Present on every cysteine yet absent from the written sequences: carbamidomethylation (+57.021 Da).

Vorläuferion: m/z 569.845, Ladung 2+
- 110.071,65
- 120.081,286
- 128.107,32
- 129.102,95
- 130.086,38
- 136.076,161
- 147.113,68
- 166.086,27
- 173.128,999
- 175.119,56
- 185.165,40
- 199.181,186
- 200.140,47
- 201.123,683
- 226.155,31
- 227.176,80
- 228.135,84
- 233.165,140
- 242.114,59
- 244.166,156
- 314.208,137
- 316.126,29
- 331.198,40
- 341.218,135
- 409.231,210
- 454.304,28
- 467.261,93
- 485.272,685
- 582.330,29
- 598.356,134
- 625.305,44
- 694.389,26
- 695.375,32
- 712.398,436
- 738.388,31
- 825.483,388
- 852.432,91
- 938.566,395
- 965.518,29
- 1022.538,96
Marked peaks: 129.102 = y1-H2O, 130.086 = y1-NH3, 147.113 = y1, 173.128 = a2, 199.181 = internal II-CO, 200.140 = internal IN-CO, 201.123 = b2, 226.155 = y2-H2O, 227.176 = internal II, 228.135 = internal IN, 242.114 = internal PGS, 244.166 = y2, 314.208 = b3, 331.198 = y3, 341.218 = internal IIN, 454.304 = internal IINL, 467.261 = y5-H2O, 485.272 = y5, 598.356 = y6, 694.389 = y7-H2O, 695.375 = y7-NH3, 712.398 = y7, 825.483 = y8, 938.566 = y9
Top candidate: TVIINLPGSPK - 99%
Modified residues: none; Molecular formula: C52H91N13O15; Theoretical neutral mass: 1137.6758 Da; Share of listed intensity explained: 79%; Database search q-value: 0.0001; Protein: Molybdenum cofactor biosynthesis protein (GQ588_12055, A0A857DLJ8); Taxon: Dehalobacter restrictus; Neutral mass: 1137.675 Da; Order taken from the database: T1-V2, P7-G8

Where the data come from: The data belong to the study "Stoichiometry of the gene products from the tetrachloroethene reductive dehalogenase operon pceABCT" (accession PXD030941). The origin of the sample is Dehalobacter restrictus. The digesting enzyme was trypsin. The peptide ions were fragmented by HCD; the mass spectrometer was Orbitrap Exploris 480.